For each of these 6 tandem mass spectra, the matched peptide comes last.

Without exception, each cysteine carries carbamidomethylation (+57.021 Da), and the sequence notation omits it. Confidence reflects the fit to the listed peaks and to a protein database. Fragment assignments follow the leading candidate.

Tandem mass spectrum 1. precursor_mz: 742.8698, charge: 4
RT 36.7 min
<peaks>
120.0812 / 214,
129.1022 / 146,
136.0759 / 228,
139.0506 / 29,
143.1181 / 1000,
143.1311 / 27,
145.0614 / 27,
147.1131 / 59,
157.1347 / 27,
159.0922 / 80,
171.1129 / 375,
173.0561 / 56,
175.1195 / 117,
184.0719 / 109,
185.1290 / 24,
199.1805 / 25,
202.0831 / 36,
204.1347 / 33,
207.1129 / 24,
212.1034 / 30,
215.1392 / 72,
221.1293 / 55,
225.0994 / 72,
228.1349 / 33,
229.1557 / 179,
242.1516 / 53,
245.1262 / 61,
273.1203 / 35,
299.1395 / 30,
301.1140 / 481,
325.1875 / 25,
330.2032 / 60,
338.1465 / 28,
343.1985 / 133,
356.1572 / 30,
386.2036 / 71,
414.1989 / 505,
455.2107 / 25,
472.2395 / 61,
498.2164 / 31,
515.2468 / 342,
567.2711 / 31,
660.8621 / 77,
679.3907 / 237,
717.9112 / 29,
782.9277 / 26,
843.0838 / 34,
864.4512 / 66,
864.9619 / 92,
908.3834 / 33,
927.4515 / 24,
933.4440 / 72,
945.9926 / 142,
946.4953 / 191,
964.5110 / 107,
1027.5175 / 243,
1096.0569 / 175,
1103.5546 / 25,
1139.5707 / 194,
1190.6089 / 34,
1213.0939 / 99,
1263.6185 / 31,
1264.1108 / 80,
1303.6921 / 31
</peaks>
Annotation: 120.0812 (imm(F)), 136.0759 (imm(Y)), 143.1181 (a2), 145.0614 (internal-GS), 171.1129 (b2), 175.1195 (y1), 184.0719 (internal-GSG-H2O), 202.0831 (internal-GSG), 225.0994 (internal-SH), 228.1349 (b3), 242.1516 (internal-QI), 273.1203 (internal-GSGA), 567.2711 (y4), 660.8621 (y11(2+)), 782.9277 (y13(2+)), 864.4512 (y14(2+)), 933.4440 (y24(3+)), 945.9926 (y15(2+)), 946.4953 (y15(2+)+i), 964.5110 (y8), 1027.5175 (y16(2+)), 1096.0569 (y17(2+)), 1139.5707 (y18(2+)), 1190.6089 (y10-NH3), 1213.0939 (y19(2+)), 1263.6185 (y20(2+)), 1264.1108 (y20(2+)+i), 1303.6921 (y11-NH3)
Hits:
#1 AVGSGATFSHYYYMILSRGQIVFMNR - 0.99
Modified residues: none | Formula: C135H202N36O36S2 | Intensity explained: 55% | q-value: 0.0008

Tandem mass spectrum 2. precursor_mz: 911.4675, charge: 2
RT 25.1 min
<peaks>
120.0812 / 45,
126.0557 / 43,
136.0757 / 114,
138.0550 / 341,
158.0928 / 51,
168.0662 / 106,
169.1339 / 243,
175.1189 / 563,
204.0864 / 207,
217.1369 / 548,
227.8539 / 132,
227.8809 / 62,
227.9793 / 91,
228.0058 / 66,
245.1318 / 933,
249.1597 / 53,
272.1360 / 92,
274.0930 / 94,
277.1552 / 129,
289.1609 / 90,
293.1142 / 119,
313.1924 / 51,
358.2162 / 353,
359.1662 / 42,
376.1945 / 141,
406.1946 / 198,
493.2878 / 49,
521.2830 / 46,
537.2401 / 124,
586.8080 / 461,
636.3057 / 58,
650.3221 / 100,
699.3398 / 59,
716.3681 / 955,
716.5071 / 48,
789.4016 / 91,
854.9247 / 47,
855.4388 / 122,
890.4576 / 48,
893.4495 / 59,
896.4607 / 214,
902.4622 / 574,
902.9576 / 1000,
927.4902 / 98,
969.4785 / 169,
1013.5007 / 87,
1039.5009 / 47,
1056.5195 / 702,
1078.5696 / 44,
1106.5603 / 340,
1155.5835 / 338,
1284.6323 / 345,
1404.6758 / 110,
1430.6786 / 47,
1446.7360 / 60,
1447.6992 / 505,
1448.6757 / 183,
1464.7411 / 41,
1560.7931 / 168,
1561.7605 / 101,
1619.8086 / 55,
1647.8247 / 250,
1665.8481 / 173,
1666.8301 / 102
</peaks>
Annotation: 136.0757 (imm(Y)), 158.0928 (y1-NH3), 175.1189 (y1), 217.1369 (a2), 245.1318 (b2), 249.1597 (internal-IY-CO), 272.1360 (y2-NH3), 277.1552 (internal-IY), 289.1609 (y2), 293.1142 (internal-YE), 358.2162 (b3), 359.1662 (y3-NH3), 376.1945 (y3), 406.1946 (internal-IYE), 493.2878 (a4), 521.2830 (b4), 537.2401 (internal-MIYE), 586.8080 (y11(2+)), 650.3221 (b5), 699.3398 (y7-NH3), 716.3681 (y7), 789.4016 (y14(2+)), 854.9247 (y15(2+)), 855.4388 (y8-NH3), 902.4622 (p-H2O(2+)), 902.9576 (p-NH3(2+)), 969.4785 (y9-NH3), 1056.5195 (y10-NH3), 1078.5696 (a9), 1106.5603 (b9), 1155.5835 (y11-NH3), 1284.6323 (y12-NH3), 1446.7360 (b13), 1447.6992 (y13-NH3), 1464.7411 (y13), 1560.7931 (y14-NH3), 1647.8247 (b15)
Hits:
#1 LMIYEVSNRPSGVSNR - 0.99
Modified residues: none | Formula: C77H128N24O25S | Intensity explained: 77% | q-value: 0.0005

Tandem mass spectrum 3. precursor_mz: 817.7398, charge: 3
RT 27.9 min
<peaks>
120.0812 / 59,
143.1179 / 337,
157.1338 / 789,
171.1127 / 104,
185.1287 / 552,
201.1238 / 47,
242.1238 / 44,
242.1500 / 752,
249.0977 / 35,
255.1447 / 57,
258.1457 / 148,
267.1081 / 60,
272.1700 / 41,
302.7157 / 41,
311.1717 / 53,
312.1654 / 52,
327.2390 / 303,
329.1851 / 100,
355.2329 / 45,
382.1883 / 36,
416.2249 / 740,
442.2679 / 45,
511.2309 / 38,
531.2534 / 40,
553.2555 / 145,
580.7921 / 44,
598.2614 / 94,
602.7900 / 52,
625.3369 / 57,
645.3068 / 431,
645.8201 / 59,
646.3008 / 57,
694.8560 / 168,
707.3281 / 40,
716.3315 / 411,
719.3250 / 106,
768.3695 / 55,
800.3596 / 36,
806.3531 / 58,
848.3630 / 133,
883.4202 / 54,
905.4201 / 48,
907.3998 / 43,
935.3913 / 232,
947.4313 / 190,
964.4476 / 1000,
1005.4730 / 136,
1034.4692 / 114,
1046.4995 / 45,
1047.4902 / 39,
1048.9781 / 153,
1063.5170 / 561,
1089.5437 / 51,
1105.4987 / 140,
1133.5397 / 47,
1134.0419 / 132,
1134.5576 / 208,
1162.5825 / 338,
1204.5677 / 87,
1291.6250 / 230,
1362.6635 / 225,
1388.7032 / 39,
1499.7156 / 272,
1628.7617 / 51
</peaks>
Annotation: 120.0812 (imm(F)), 143.1179 (internal-LG-CO), 157.1338 (a2), 171.1127 (internal-LG), 185.1287 (b2), 201.1238 (internal-IS), 242.1500 (b3), 249.0977 (internal-HE-H2O), 255.1447 (y2-NH3), 258.1457 (internal-GIS), 267.1081 (internal-HE), 272.1700 (y2), 312.1654 (y3-NH3), 327.2390 (a4), 355.2329 (b4), 382.1883 (internal-PFH), 416.2249 (y4), 442.2679 (b5), 511.2309 (internal-PFHE), 531.2534 (y5), 580.7921 (b11(2+)), 694.8560 (b13(2+)), 716.3315 (y7), 719.3250 (internal-PFHEHA), 800.3596 (y8-NH3), 883.4202 (y16(2+)), 947.4313 (y9-NH3), 964.4476 (y9), 1005.4730 (y18(2+)), 1046.4995 (y10-NH3), 1048.9781 (y19(2+)), 1063.5170 (y10), 1089.5437 (b10), 1134.0419 (y21(2+)), 1162.5825 (y11), 1291.6250 (y12), 1362.6635 (y13), 1388.7032 (b13), 1499.7156 (y14), 1628.7617 (y15)
Hits:
#1 ALGISPFHEHAEVVFTANDSGPR - 0.99
Modified residues: none | Formula: C109H163N31O34 | Intensity explained: 78% | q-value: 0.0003

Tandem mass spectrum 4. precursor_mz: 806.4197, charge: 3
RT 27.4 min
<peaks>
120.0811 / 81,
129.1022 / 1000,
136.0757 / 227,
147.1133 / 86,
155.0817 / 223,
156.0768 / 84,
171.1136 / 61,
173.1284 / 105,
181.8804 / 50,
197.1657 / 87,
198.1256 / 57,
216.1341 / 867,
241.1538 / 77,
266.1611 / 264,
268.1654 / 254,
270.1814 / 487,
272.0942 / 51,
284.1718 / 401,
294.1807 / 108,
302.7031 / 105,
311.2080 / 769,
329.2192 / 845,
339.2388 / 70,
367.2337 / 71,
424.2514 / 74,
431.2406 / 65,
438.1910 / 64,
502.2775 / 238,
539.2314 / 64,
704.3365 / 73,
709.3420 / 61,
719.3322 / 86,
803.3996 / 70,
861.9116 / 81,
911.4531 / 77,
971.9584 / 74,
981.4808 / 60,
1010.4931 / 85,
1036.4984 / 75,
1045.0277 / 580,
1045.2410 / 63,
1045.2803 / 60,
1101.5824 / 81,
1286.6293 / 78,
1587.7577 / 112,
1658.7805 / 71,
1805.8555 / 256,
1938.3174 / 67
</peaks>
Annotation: 120.0811 (imm(F)), 129.1022 (y1-H2O), 136.0757 (imm(Y)), 147.1133 (y1), 155.0817 (internal-PG), 171.1136 (internal-GI), 198.1256 (b2-H2O), 216.1341 (b2), 266.1611 (y2-H2O), 268.1654 (internal-LPG), 270.1814 (internal-GIV), 284.1718 (y2), 311.2080 (b3-H2O), 329.2192 (b3), 339.2388 (internal-KLP), 367.2337 (internal-PGIV), 431.2406 (y3), 502.2775 (y4), 704.3365 (y6), 803.3996 (y7), 861.9116 (y15(2+)), 911.4531 (y16(2+)), 1036.4984 (y19-NH3(2+)), 1045.0277 (y19(2+))
Hits:
#1 SKLPGIVAEGRDDLYVSDAFHK - 0.90
Modified residues: none | Formula: C108H169N29O34 | Intensity explained: 78% | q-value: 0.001

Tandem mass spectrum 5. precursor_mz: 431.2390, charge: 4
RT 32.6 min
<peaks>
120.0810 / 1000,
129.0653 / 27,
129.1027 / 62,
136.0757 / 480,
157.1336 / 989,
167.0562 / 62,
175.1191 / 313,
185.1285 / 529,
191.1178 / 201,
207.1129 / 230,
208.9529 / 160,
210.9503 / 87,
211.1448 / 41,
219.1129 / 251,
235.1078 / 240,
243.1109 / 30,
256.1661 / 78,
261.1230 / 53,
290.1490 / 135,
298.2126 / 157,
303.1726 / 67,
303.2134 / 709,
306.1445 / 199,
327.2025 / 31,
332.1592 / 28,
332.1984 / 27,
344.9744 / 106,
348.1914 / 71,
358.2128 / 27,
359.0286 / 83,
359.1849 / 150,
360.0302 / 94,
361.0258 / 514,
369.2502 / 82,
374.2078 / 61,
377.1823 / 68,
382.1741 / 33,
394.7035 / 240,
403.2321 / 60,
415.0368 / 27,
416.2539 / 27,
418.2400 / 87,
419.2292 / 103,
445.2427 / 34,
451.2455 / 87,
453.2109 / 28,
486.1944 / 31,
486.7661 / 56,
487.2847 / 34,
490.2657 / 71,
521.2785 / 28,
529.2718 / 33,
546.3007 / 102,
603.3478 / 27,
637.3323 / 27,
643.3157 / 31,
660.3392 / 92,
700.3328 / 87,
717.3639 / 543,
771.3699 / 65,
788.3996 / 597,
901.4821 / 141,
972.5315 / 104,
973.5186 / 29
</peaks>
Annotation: 120.0810 (imm(F)), 129.0653 (internal-AG), 136.0757 (imm(Y)), 157.1336 (a2), 175.1191 (y1), 185.1285 (b2), 191.1178 (internal-AF-CO), 207.1129 (internal-AY-CO), 219.1129 (internal-AF), 235.1078 (internal-AY), 243.1109 (internal-NQ), 256.1661 (internal-ALA), 290.1490 (internal-AFA), 298.2126 (b3), 303.2134 (y2), 306.1445 (internal-AYA), 332.1984 (internal-FAL), 348.1914 (internal-LAY), 359.1849 (y6(2+)), 369.2502 (b4), 382.1741 (internal-YAF), 394.7035 (y7(2+)), 403.2321 (internal-AFAL), 418.2400 (y3), 419.2292 (internal-LAYA), 451.2455 (y8(2+)), 453.2109 (internal-AYAF), 486.7661 (y9(2+)), 529.2718 (y4-NH3), 546.3007 (y4), 603.3478 (b6), 643.3157 (y5-NH3), 660.3392 (y5), 700.3328 (y6-NH3), 717.3639 (y6), 771.3699 (y7-NH3), 788.3996 (y7), 901.4821 (y8), 972.5315 (y9)
Hits:
#1 ALLAYAFALAGNQDKR - 0.99
Modified residues: none | Formula: C78H124N22O22 | Intensity explained: 82% | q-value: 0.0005

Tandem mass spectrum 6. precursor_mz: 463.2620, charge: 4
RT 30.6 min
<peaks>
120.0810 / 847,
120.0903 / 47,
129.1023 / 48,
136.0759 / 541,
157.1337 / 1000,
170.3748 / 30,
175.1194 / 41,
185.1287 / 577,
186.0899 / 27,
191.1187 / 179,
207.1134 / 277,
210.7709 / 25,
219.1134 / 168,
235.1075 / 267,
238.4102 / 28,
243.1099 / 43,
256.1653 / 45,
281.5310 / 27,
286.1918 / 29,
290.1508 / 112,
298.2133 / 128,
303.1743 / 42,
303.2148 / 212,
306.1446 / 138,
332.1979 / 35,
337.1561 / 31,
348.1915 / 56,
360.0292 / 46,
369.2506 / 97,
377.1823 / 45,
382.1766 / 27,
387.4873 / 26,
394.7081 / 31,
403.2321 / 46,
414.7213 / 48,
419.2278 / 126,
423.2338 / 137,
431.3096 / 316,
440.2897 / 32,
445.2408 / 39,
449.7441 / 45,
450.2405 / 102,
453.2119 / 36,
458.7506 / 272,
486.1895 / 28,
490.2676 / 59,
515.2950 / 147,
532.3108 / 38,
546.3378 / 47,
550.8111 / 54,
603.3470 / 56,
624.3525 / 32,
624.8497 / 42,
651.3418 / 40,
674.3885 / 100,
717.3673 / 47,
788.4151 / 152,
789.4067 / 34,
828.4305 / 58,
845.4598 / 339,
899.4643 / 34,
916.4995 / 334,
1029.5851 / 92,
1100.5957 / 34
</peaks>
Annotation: 120.0810 (imm(F)), 129.1023 (y1-H2O), 136.0759 (imm(Y)), 157.1337 (a2), 185.1287 (b2), 191.1187 (internal-AF-CO), 207.1134 (internal-AY-CO), 219.1134 (internal-AF), 235.1075 (internal-AY), 243.1099 (internal-NQ), 256.1653 (internal-ALA), 286.1918 (y2-NH3), 290.1508 (internal-AFA), 298.2133 (b3), 303.2148 (y2), 306.1446 (internal-AYA), 332.1979 (internal-FAL), 348.1915 (internal-LAY), 369.2506 (b4), 382.1766 (internal-YAF), 403.2321 (internal-AFAL), 414.7213 (y7-NH3(2+)), 419.2278 (internal-LAYA), 423.2338 (y7(2+)), 431.3096 (y3), 449.7441 (y8-H2O(2+)), 450.2405 (y8-NH3(2+)), 453.2119 (internal-AYAF), 458.7506 (y8(2+)), 515.2950 (y9(2+)), 532.3108 (b5), 546.3378 (y4), 550.8111 (y10(2+)), 603.3470 (b6), 624.3525 (y11(2+)), 624.8497 (y11(2+)+i), 674.3885 (y5), 828.4305 (y7-NH3), 845.4598 (y7), 899.4643 (y8-NH3), 916.4995 (y8), 1029.5851 (y9)
Hits:
#1 ALLAYAFALAGNQDKRK - 0.99
Modified residues: none | Formula: C84H136N24O23 | Intensity explained: 89% | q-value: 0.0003

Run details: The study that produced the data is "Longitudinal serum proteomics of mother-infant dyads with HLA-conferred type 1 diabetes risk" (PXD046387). Sample source (organism): Homo sapiens. Serum diluted in 8 M urea, reduced (DTT), alkylated (IAA), trypsin digested, SepPak desalted; 500 ng on EASY-nLC 1200 with 40 cm C18 column, Q Exactive HF, data-dependent top-15 HCD. The protease used was trypsin. Spectra from Q Exactive HF, fragmentation method HCD.